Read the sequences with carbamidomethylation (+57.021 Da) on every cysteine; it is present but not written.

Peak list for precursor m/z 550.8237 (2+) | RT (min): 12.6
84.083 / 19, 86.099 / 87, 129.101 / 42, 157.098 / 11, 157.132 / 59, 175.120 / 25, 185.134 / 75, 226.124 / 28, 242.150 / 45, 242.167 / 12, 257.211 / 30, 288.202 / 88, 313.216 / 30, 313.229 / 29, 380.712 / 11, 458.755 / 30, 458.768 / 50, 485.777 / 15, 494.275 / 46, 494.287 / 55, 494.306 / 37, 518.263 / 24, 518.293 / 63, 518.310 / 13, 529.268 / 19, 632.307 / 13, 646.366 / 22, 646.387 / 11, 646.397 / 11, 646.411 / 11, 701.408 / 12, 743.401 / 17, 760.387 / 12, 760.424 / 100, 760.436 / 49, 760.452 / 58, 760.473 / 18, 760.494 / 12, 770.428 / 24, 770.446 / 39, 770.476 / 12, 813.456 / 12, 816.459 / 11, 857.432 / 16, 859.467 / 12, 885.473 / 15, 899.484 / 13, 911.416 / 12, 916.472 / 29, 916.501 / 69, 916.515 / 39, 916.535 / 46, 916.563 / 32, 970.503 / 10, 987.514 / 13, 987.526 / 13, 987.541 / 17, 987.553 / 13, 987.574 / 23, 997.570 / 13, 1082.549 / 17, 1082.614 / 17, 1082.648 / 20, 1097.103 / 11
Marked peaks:
| m/z | ion |
|---|---|
| 175.120 | y1 |
| 288.202 | y2 |
| 518.293 | y4 |
| 646.387 | y5 |
| 760.436 | y6 |
| 380.712 | y6^2 |
| 916.515 | y8 |
| 458.768 | y8^2 |
| 987.553 | y9 |
| 494.287 | y9^2 |
| 242.150 | b3 |
| 813.456 | b8 |
| 743.401 | y6-NH3 |
| 899.484 | y8-NH3 |
| 485.777 | y9-NH3^2 |
| 157.132 | a2 |
| 86.099 | immonium L/I |
Match: IAGVNKTEIR (99%)
Mods: none
Chemical formula: C47H85N15O15
Monoisotopic mass: 1099.6350 Da
Precursor mass error: -1.9 ppm
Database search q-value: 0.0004
Measured neutral mass: 1099.633 Da

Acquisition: Sample source (organism): Streptomyces globisporus. Experimental condition: material: mycelium; setting: rhizosphere isolate of wild medicinal plants; medium: ISP-4 broth; time: 3 days growth; extract: intracellular proteins, tryptic digest. The proteins had been digested by trypsin. MS/MS acquired on TripleTOF 5600.